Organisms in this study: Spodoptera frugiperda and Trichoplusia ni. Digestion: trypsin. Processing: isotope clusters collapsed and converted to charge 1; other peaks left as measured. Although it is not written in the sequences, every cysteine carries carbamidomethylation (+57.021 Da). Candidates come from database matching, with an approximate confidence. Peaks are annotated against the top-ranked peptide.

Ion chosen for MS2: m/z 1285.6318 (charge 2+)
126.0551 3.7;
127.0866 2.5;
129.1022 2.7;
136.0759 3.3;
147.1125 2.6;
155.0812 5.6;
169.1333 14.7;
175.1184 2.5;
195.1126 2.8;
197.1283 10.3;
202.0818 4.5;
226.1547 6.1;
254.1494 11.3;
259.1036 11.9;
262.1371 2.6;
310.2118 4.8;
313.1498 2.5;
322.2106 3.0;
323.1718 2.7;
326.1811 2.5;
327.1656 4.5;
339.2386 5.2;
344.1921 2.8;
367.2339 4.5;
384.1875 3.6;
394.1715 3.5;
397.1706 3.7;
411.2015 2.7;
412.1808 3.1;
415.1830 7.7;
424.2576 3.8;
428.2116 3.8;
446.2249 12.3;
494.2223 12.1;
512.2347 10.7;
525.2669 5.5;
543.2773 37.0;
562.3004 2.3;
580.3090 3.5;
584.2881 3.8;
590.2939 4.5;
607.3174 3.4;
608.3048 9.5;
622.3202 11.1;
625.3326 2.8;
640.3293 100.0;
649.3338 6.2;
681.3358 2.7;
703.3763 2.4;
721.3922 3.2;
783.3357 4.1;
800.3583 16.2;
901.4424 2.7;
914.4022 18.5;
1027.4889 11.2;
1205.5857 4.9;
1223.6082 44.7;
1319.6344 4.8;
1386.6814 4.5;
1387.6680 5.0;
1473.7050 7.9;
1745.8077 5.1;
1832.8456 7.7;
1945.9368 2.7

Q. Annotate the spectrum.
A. 147.1125 y_1+ +K, 262.1371 y_2+ +D, 446.2249 y_4+ +PS, 543.2773 y_5+ +P, 640.3293 y_6+ +P, 800.3583 y_7+ +C, 914.4022 y_8+ +N, 1027.4889 y_9+ +I, 1223.6082 y_11+ +PV, 1386.6814 y_12+ +Y, 1473.7050 y_13+ +S, 1745.8077 y_16+ +GNT, 1832.8456 y_17+ +S, 1945.9368 y_18+ +L, 202.0818 b_2+ +SN, 259.1036 b_3+ +G, 625.3326 b_7+, 129.1022 y_1-H2O+, 428.2116 y_4-H2O+, 525.2669 y_5-H2O+, 622.3202 y_6-H2O+, 783.3357 y_7-NH3+, 1205.5857 y_11-H2O+, 411.2015 b_5-H2O+, 412.1808 b_5-NH3+, 607.3174 b_7-H2O+, 608.3048 b_7-NH3+, 721.3922 b_8-NH3+, 127.0866 internal GP-CO, 155.0812 internal GP, 169.1333 internal PV-CO, 195.1126 internal PP, 197.1283 internal PV, 254.1494 internal GPV, 310.2118 internal PVL, 367.2339 internal LGPV, 397.1706 internal PPSD, 424.2576 internal PVIN, 494.2223 internal PPPSD, 584.2881 internal PVINC, 681.3358 internal PVINCP, 136.0759 Y immonium

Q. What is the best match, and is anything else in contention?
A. SNGLGPVLSGNTSYPVINCPPPSDK (near certain)

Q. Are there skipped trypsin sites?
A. The peptide contains none.